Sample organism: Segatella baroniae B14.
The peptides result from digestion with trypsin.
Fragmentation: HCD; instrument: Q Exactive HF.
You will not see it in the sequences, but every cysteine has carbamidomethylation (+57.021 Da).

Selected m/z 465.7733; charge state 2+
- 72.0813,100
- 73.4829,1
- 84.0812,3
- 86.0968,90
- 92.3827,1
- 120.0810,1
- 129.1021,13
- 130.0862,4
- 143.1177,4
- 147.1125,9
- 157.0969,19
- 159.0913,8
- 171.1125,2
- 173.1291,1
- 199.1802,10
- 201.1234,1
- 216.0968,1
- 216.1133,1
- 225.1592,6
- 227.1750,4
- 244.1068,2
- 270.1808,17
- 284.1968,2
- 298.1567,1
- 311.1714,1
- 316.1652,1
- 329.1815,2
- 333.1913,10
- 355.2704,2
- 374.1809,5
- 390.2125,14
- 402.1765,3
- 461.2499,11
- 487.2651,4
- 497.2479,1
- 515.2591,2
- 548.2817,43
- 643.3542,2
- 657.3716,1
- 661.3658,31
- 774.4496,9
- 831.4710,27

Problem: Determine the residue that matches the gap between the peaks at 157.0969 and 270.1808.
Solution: Measured gap 113.0839 versus residue mass 113.0841: a match to leucine or isoleucine (L/I).

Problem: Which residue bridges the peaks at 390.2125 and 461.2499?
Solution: That is a gap of 71.0374, so it matches alanine (A) (residue mass 71.0371).

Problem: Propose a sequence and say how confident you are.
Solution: VGLLSAGWK
Estimated confidence: 99%

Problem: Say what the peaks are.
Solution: 72.0813 [immonium V] | 84.0812 [immonium K-17] | 86.0968 [immonium L/I] | 129.1021 [a2] | 130.0862 [y1-17] | 143.1177 [int. GL-28] | 147.1125 [y1] | 157.0969 [b2] | 159.0913 [immonium W] | 171.1125 [int. GL] | 173.1291 [int. LS-28] | 199.1802 [int. LL-28] | 201.1234 [int. LS] | 216.0968 [int. SAG] | 216.1133 [int. GW-28] | 227.1750 [int. LL] | 244.1068 [int. GW] | 270.1808 [b3] | 284.1968 [int. GLL] | 316.1652 [y2-17] | 329.1815 [int. LSAG] | 333.1913 [y2] | 390.2125 [y3] | 402.1765 [int. SAGW] | 461.2499 [y4] | 548.2817 [y5] | 643.3542 [y6-18] | 661.3658 [y6] | 774.4496 [y7] | 831.4710 [y8]

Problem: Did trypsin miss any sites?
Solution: No missed cleavages.

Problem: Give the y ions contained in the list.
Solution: y1, y2, y3, y4, y5, y6, y7 and y8.